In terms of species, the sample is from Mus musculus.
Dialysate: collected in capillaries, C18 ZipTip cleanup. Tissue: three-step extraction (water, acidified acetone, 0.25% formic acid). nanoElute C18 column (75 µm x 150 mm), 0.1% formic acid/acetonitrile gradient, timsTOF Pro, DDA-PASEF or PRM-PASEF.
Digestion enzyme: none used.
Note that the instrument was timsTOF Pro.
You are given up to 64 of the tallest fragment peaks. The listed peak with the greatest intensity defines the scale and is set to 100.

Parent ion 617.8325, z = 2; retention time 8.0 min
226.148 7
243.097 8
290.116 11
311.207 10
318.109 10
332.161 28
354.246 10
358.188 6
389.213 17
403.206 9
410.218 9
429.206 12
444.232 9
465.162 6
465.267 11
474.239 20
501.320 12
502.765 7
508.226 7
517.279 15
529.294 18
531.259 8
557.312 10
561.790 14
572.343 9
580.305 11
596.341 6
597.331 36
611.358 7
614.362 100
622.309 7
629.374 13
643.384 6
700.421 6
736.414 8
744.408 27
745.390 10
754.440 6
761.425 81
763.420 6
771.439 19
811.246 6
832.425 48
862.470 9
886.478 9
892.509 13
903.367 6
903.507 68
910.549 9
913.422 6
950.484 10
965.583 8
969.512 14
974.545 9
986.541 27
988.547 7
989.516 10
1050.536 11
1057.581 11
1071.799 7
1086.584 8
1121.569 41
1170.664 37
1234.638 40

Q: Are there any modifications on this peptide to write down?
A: Yes. The peptide carries the following: oxidation on M3.

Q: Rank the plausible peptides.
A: LAM(+15.99)AAFPKKQN
Confidence: 0.99

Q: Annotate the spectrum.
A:
* 614.36 = y5
* 761.43 = y6
* 903.51 = y8
* 1121.57 = y10
* 597.33 = y5-17
* 332.16 = b3
* 986.54 = y9-64
* 744.41 = y6-17
* 474.24 = b5
* 389.21 = y3
* 501.32 = int FPKK
* 1050.54 = y9
* 290.12 = int AM(+15.99)A
* 1057.58 = y10-64
* 354.25 = int PKK
* 403.21 = b4
* 974.55 = b9
* 886.48 = y8-17
* 910.55 = b9-64

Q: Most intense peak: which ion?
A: Peak m/z 614.362 -> y5: the last 5 residues (PKKQN), charge 1+.